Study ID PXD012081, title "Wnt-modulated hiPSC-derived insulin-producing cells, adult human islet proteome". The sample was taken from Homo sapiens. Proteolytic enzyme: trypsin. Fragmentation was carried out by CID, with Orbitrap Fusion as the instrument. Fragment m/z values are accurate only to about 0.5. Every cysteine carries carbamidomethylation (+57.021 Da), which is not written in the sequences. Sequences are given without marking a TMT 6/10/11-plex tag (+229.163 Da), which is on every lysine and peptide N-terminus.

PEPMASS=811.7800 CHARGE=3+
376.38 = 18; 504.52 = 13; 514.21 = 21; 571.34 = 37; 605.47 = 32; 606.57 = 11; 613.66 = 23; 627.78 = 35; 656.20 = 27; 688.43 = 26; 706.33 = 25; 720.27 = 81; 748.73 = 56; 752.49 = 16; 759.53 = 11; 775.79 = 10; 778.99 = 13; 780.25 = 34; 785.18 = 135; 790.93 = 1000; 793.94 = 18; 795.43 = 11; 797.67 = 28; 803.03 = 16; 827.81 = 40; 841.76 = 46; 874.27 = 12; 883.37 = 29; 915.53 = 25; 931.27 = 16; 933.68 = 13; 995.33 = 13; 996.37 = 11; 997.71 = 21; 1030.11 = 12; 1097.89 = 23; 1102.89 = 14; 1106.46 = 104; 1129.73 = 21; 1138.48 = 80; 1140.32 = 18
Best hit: FYKENLGQGWM[Oxidation]TQK
Posterior probability: 0.99
Other candidates: none
Error: +2.1 ppm
Explained intensity: 16%
Bond coverage: 5 of 13
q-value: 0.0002
Source protein: Epoxide hydrolase 1 (EPHX1, P07099)
Residues: 373-386
Observed mass: 2432.318 Da
Order not fixed by the main ion series: F1-G7, T12-K14
Ion assignments: {"605.47": "y3", "656.20": "b7²⁺", "720.27": "b8²⁺", "748.73": "b9²⁺", "841.76": "b10²⁺", "1106.46": "y7-NH3", "606.57": "y3 iso1"}